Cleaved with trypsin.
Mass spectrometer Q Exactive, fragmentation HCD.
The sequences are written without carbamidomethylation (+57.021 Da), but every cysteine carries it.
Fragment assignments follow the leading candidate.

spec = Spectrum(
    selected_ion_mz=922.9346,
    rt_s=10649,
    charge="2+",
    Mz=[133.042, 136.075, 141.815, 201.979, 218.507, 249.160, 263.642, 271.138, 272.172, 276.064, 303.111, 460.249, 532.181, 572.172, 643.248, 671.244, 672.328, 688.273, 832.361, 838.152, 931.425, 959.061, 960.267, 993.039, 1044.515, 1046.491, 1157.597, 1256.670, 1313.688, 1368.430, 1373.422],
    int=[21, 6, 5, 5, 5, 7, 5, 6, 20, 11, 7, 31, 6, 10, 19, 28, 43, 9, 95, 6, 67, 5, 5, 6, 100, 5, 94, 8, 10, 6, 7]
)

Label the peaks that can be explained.
272.172 y2 | 460.249 y4 | 672.328 y6 | 832.361 y7 | 931.425 y8 | 1044.515 y9 | 1157.597 y10 | 1256.670 y11 | 1313.688 y12 | 303.111 b3 | 532.181 b5 | 688.273 b7 | 572.172 b6-17 | 671.244 b7-17 | 271.138 NGV internal | 276.064 CD internal | 133.042 immonium C(cam)

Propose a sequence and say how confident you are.
AACDNGVIIVCPDTSPR
Estimated confidence: near certain
Lower-ranked matches: none found

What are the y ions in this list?
y2, y4, y6, y7, y8, y9, y10, y11 and y12.

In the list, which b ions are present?
b3, b5 and b7.

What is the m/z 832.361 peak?
The signal at m/z 832.361 corresponds to y7, namely the last 7 residues (CPDTSPR), charge 1+.